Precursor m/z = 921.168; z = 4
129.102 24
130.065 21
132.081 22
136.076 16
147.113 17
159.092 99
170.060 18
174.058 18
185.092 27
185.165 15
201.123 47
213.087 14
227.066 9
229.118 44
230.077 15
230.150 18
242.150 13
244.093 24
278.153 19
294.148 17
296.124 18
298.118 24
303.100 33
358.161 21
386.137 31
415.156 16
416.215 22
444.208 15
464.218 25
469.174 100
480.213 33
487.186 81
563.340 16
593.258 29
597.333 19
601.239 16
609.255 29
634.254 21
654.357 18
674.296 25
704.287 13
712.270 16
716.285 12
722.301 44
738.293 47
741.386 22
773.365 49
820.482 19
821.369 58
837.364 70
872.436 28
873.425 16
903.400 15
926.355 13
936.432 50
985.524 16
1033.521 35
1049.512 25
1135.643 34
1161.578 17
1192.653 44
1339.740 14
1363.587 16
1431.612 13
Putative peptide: VEEMVQNHMTYSLQDVGGDANWQLVVEEGEM[Oxidation]K, tentative or VEEM[Oxidation]VQNHMTYSLQDVGGDANWQLVVEEGEMK, speculative or VEEMVQNHM[Oxidation]TYSLQDVGGDANWQLVVEEGEMK, speculative
The peaks do not settle the modification site.
Neutral mass: 3680.643 Da
Assigned peaks (first sequence):
y1-H2O 129.102
imm Y 136.076
y1 147.113
imm W 159.092
a2 201.123
b2 229.118
int(GGD) 230.077
y2-CH4SO 230.150
int(GDA) 244.093
y2 294.148
y5-H2O 2+ 296.124
b3 358.161
y4-CH4SO 416.215
int(SLQD) 444.208
y4 480.213
y5 609.255
y6-CH4SO 674.296
y6 738.293
y7-CH4SO 773.365
y7 837.364
y8-CH4SO 872.436
b15 2+ 903.400
y8 936.432
y9-CH4SO 985.524
y9 1049.512
b12-H2O 1431.612

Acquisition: The material is from Homo sapiens. The data were collected using HCD fragmentation.